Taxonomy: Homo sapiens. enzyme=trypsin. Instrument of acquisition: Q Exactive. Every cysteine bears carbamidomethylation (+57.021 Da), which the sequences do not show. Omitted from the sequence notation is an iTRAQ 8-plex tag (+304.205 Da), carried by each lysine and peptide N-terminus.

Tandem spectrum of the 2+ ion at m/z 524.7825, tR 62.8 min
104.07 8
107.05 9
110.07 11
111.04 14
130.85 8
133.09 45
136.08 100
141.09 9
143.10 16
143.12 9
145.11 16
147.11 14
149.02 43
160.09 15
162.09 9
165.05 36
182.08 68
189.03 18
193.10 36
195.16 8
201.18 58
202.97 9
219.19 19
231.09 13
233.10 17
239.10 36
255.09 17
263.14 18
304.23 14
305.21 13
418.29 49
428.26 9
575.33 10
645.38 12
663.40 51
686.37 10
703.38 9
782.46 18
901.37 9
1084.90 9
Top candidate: LTSGFGY (highly likely, 95%)
Molecular formula: C42[13C]7H73N10[15N]O14
Explained intensity: 37%
Bond coverage: 4 of 6
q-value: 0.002
Source protein: Integrin alpha-7 (ITGA7, Q13683)
Organism: Homo sapiens
Neutral mass: 1047.550 Da
Peptide ends: one end was not made by the enzyme
Explained peaks: Imm-Y at 136.08 | y1 at 182.08 | y2 at 239.10 | intact tag at 305.21 | b1 at 418.29 | b4-H2O at 645.38 | b4 at 663.40